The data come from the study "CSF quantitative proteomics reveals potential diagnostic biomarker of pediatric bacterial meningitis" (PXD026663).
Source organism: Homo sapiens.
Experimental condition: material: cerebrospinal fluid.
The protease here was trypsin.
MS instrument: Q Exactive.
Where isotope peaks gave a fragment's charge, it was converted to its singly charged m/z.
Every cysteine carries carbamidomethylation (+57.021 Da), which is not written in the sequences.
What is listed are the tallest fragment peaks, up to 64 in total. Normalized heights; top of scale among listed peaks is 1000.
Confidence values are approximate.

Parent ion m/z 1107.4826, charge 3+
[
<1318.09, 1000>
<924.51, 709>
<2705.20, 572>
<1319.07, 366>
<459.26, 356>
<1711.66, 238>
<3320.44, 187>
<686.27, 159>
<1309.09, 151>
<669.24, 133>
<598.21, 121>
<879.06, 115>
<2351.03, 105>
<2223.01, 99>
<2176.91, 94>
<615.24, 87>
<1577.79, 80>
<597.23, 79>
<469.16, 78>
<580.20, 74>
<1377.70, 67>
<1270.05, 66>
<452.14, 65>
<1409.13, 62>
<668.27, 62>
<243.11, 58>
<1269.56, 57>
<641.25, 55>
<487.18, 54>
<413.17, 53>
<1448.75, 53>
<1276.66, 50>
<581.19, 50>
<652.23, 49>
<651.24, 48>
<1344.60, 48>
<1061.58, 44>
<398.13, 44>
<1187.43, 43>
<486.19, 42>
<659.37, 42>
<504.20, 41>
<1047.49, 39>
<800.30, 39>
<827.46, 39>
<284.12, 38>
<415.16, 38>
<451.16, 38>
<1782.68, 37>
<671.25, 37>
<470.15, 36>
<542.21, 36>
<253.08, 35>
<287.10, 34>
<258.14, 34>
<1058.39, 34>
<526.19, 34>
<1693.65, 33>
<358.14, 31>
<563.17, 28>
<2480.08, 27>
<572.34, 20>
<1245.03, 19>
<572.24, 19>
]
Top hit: AEGNN(+0.98)QAPGEEEEEEEEATNTHPPASLPSQK
Confidence in the match: toss-up
Close rivals: AEGN(+0.98)NQAPGEEEEEEEEATNTHPPASLPSQK - long shot
The peaks do not settle the modification site.
From protein: Chromogranin-A (CHGA, P10645)
Species: Homo sapiens
Neutral mass: 3319.426 Da
Ions assigned for the first candidate: 258.14 y2-NH3+; 284.12 internal-PGE; 287.10 internal-GNN(+0.98); 358.14 internal-NN(+0.98)Q; 413.17 internal-PGEE; 415.16 internal-GNN(+0.98)Q; 459.26 y4+; 469.16 b5-H2O+; 470.15 b5-NH3+; 487.18 b5+; 542.21 internal-PGEEE; 572.34 y5+; 597.23 b6-H2O+; 598.21 b6-NH3+; 615.24 b6+; 659.37 y6+; 668.27 b7-H2O+; 669.24 b7-NH3+; 671.25 internal-PGEEEE; 686.27 b7+; 827.46 y8+; 924.51 y9+; 1047.49 y19++; 1061.58 y10+; 1269.56 y23++; 1276.66 y12+; 1309.09 y24-H2O++; 1318.09 y24++; 1344.60 y25-H2O++; 1377.70 y13+; 1409.13 y26-NH3++; 1448.75 y14+; 1577.79 y15+; 2223.01 y20+; 3320.44 precursor+